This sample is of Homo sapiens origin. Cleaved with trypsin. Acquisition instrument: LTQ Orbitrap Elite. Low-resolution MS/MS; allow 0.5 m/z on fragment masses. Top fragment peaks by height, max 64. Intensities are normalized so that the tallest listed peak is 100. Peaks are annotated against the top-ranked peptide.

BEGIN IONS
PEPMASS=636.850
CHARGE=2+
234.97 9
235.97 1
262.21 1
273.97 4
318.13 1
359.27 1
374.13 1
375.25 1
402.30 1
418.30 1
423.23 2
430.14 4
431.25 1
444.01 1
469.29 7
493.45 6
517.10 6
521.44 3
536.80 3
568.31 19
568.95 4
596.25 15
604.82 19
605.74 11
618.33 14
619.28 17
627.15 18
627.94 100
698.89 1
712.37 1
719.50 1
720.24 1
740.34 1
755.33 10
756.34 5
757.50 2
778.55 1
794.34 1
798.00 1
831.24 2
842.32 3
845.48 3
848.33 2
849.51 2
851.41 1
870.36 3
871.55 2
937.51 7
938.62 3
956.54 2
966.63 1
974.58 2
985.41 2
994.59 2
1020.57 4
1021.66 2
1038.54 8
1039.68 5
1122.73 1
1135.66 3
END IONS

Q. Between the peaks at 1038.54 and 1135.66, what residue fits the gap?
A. The gap equals 97.12 and corresponds to proline (P), which has a residue mass of 97.05.

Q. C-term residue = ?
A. K = lysine.

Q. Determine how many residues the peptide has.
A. The peptide is 11 residues long.

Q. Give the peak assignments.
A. precursor-H2O^2 (627.94), y10^2 (568.31), b2 (234.97), y9 (1038.54), y8 (937.51), y8^2 (469.29), y9+i (1039.68), y9-H2O (1020.57), y10 (1135.66), y8+i (938.62)

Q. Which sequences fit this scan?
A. HPTPTM(+15.99)LSIQK(+4.03)
Reliability: confident, 99%

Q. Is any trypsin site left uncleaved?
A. None.

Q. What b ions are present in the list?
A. b2.

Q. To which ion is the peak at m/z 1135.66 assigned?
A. Identity of m/z 1135.66: y10 - the last 10 residues (PTPTMLSIQK), charge 1+.